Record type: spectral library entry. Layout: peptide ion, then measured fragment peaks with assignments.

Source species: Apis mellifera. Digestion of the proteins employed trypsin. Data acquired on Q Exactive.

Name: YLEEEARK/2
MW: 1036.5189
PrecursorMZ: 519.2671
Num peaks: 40
119.050 3
129.102 18 y1-H2O
130.086 5 y1-NH3
136.076 81 Imm-Y
147.113 6 y1
149.045 5
169.133 9
175.119 5
197.128 4
199.868 9
215.139 5 internal LE-CO
243.134 3 internal LE
246.156 5
249.160 59 a2
277.155 11 b2
281.052 10
299.062 16
344.977 3
372.187 7 y6-H2O^2+
374.251 13 y3
469.314 9
503.294 11 y4
504.237 6
614.327 3 y5-H2O
615.273 9
632.337 25 y5
633.277 27
653.399 14
682.343 3
739.362 8
743.369 13 y6-H2O
744.362 7
746.367 7
761.379 100 y6
849.519 4
874.462 29 y7
875.477 6
909.456 7
1035.518 9
1037.529 13 p
P(correct): 0.99

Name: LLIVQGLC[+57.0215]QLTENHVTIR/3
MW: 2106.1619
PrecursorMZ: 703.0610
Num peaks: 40
110.072 50 Imm-H
120.081 53
129.102 40
130.087 15
133.043 14 Imm-C(cam)
136.075 36
147.113 18
155.081 14
171.113 10 internal GL
175.119 45 y1
183.149 19
185.165 30
199.181 100 a2
201.124 22 internal VT
211.143 15
227.175 85 b2
228.135 18 internal VQ
235.109 20
240.098 17
289.096 15 internal C[+57.0215]Q
340.258 25 b3
389.250 20 y3
424.217 10
574.330 11
635.367 44
661.364 68
739.418 27 y6
825.918 12 y14-H2O^2+
868.463 23 y7
902.354 19
963.466 11
969.514 56 y8
970.500 34
1082.587 47 y9
1128.527 11
1210.637 13 y10
1370.668 25 y11
1371.701 11
1540.774 10 y13
1651.819 27 y14-NH3
P(correct): 0.99

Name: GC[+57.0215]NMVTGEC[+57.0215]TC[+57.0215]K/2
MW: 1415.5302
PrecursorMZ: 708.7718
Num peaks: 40
129.102 68 y1-H2O
147.113 13 y1
175.119 25
190.065 29 a2
200.746 11
200.769 14
218.059 28 b2
261.101 30
262.086 11
289.097 17
307.143 20 y2
332.102 23 b3
339.176 17
363.199 24
381.180 11
387.144 16
404.125 19
408.190 16 y3
494.263 14
517.185 16
568.223 24 y4
622.362 15
641.291 14
680.373 50
690.349 12
691.337 12
754.275 34
768.461 73
811.400 19
855.332 100 y7
898.427 53
954.400 46 y8
1027.474 22
1050.485 17
1126.576 21
1187.498 66
1270.537 11
1288.544 60
1320.635 23
1549.725 22
P(correct): 0.99